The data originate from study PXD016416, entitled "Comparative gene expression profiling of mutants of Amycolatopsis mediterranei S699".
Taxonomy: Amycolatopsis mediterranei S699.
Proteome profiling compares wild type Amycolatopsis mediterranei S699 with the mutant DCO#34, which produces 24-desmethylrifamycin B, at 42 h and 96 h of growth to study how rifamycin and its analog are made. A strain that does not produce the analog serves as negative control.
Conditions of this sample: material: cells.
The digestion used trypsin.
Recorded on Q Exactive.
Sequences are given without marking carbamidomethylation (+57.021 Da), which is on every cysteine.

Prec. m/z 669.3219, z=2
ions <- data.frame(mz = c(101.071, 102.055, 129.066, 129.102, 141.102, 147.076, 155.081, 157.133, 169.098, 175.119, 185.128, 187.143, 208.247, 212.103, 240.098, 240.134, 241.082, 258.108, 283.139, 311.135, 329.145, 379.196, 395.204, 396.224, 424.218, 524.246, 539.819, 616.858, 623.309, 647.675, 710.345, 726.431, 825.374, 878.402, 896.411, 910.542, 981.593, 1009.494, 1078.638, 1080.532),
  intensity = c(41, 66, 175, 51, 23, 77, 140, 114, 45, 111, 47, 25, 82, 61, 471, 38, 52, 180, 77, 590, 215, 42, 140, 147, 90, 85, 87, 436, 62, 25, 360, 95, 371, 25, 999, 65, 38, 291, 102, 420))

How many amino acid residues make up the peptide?
12 residues in total.

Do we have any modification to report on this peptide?
No modifications to list.

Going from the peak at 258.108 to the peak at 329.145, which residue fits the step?
The difference is 71.037, which corresponds to alanine (A), residue mass 71.037.

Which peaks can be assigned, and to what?
- 175.119: y1
- 395.204: y3
- 524.246: y4
- 623.309: y5
- 710.345: y6
- 825.374: y7
- 896.411: y8
- 1009.494: y9
- 1080.532: y10
- 258.108: b2
- 329.145: b3
- 878.402: y8-H2O
- 240.098: b2-H2O
- 241.082: b2-NH3
- 311.135: b3-H2O
- 424.218: b4-H2O
- 102.055: a1
- 157.133: int AI-CO
- 185.128: int AI
- 101.071: Q immonium

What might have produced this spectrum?
1. EQAIADSVEGYR (confident, 99%)

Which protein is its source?
Alpha/beta hydrolase (RAM_35650, A0A9R0P3H1), residues 166 to 177.